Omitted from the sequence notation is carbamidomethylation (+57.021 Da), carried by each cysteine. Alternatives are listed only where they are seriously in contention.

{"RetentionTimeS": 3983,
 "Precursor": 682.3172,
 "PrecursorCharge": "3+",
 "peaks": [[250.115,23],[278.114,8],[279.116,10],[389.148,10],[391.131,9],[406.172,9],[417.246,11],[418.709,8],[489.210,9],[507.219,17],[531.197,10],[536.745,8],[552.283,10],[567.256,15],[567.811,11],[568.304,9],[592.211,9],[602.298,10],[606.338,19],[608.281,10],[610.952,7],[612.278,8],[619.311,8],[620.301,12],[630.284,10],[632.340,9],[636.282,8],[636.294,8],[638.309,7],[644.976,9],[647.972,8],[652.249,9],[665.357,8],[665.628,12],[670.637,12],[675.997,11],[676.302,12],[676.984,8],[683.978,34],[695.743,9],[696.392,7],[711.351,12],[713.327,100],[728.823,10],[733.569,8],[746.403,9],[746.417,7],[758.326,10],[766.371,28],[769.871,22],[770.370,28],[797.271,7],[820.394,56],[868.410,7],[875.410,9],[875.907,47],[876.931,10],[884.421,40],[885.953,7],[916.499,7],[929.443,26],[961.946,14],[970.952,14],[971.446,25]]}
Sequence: NYQTLPDHFYFSDIER
Certainty: very high
Modified residues: none
Elemental formula: C94H129N23O29
Mass error: -1.4 ppm
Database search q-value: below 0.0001
Precursor neutral mass: 2043.930 Da
Matched peaks: y11++ = 713.327 | y13++ = 820.394 | y14-NH3++ = 875.907 | y14++ = 884.421 | y12++ iso1 = 770.370 | y6 = 766.371 | y7 = 929.443 | a2 = 250.115 | y12++ = 769.871 | b4 = 507.219 | b5 = 620.301 | y3 = 417.246 | b5-H2O = 602.298 | b3-NH3 = 389.148 | b4-H2O = 489.210 | b3 = 406.172 | y14-H2O++ = 875.410 | y5 = 619.311 | b2 = 278.114

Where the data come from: Sampled organism(s): Adineta vaga. The sample: material: whole animal soluble protein extract. Enzyme used for proteolysis: trypsin. What were the spectra measured on? timsTOF Pro.